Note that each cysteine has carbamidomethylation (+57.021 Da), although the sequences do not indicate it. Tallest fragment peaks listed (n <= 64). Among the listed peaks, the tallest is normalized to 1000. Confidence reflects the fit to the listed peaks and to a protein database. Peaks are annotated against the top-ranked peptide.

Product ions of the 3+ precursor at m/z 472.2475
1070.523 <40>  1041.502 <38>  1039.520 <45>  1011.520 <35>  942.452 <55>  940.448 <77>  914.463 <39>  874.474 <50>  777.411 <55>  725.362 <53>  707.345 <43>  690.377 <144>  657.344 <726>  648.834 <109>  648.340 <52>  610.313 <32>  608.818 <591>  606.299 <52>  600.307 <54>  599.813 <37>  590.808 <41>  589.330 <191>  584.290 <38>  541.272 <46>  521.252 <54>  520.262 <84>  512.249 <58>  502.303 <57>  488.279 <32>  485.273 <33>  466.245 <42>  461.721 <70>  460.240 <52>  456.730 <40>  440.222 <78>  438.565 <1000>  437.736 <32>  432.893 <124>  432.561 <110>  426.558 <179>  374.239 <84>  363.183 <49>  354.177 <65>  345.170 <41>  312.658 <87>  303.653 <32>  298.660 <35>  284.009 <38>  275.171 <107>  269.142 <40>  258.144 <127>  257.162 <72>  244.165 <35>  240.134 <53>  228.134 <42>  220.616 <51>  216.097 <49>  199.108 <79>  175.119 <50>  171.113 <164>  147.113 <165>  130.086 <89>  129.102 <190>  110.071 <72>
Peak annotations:
  129.10 y1-H2O
  130.09 y1-NH3
  147.11 y1
  171.11 a2
  199.11 b2
  216.10 SQ internal
  228.13 a3
  257.16 y2-H2O
  258.14 y2-NH3
  275.17 y2
  354.18 b7-H2O++
  363.18 b7++
  374.24 y3
  437.74 y8++
  438.57 y12+++
  440.22 PGRE internal
  466.25 precursor-H2O+++
  485.27 y4-NH3
  502.30 y4
  512.25 b10-H2O++
  521.25 b10++
  541.27 b5
  589.33 y5
  599.81 y11-H2O++
  600.31 y11-NH3++
  608.82 y11++
  648.34 y12-H2O++
  648.83 y12-NH3++
  657.34 y12++
  690.38 y6
  707.35 b7-H2O
  725.36 b7
  777.41 y7
  1041.50 b10
Likeliest peptide: TPGREPSTSQVQK
Conf.: near certain
Elemental formula: C58H99N19O22
Calculated monoisotopic mass: 1413.7212 Da
Matched intensity: 73%
Bond coverage: 10 of 12
Residues the ladder does not order: G3-E5

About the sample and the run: Sample source (organism): Homo sapiens. The fragmentation method was HCD.